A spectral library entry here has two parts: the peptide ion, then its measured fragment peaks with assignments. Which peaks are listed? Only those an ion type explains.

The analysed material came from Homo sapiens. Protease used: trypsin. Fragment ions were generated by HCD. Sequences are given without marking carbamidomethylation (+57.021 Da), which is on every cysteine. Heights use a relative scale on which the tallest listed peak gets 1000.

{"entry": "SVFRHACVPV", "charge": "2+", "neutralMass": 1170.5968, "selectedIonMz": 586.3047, "productMz": [110.071, 120.081, 133.043, 159.113, 187.107, 197.128, 215.139, 314.172, 314.207, 349.690, 429.705, 479.239, 490.276, 527.765, 610.304, 627.335, 670.375, 698.374, 830.407, 841.379, 858.402, 929.475, 957.470, 985.501], "I": [39, 20, 29, 82, 36, 14, 1000, 17, 29, 58, 359, 72, 36, 16, 11, 37, 13, 64, 23, 12, 124, 556, 327, 27], "ion": ["immonium H", "immonium F", "immonium C(cam)", "a2", "b2", "y2-18", "y2", "b5^2", "y3", "b6^2", "b7^2", "b8^2", "b4", "b9^2", "b5-17", "b5", "a6", "b6", "a7", "b7-17", "b7", "a8", "b8", "y8"]}
Reliability: very strong